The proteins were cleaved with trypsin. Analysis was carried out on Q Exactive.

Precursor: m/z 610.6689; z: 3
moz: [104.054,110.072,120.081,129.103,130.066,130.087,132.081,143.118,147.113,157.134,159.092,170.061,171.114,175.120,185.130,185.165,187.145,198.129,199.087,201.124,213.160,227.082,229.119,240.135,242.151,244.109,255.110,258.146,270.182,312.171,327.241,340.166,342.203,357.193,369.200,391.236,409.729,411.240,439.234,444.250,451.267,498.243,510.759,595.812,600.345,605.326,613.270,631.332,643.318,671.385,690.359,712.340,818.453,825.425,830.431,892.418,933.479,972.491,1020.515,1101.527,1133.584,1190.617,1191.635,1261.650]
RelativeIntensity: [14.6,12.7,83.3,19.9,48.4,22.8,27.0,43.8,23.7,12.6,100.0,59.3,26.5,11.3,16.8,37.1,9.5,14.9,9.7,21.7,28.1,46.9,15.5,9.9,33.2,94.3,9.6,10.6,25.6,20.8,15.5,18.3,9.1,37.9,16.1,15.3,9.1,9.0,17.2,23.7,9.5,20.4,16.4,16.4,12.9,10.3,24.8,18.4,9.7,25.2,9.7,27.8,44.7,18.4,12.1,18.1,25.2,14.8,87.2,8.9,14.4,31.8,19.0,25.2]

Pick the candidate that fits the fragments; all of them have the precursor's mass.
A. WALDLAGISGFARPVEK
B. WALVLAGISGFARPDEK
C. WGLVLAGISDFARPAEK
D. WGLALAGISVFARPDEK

Choice C, WGLVLAGISDFARPAEK. Matches among the b and y ions: 1 for A, 1 for B, 16 for C and 3 for D.

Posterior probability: 99%
Marked peaks: 120.081: imm(F), 129.103: y1-H2O, 130.066: y2-NH3++, 130.087: y1-NH3, 143.118: internal GL-CO, 147.113: y1, 157.134: internal LA-CO, 159.092: imm(W), 171.114: internal GL, 185.130: internal LA, 185.165: internal LV-CO, 201.124: internal IS, 213.160: internal LV, 242.151: internal LAG, 244.109: b2, 258.146: y2-H2O, 270.182: internal GLV, 357.193: b3, 409.729: y7++, 444.250: y4, 510.759: y9++, 595.812: y11++, 600.345: y5, 631.332: y12++, 671.385: y6, 818.453: y7, 933.479: y8, 1020.515: y9, 1133.584: y10, 1190.617: y11, 1261.650: y12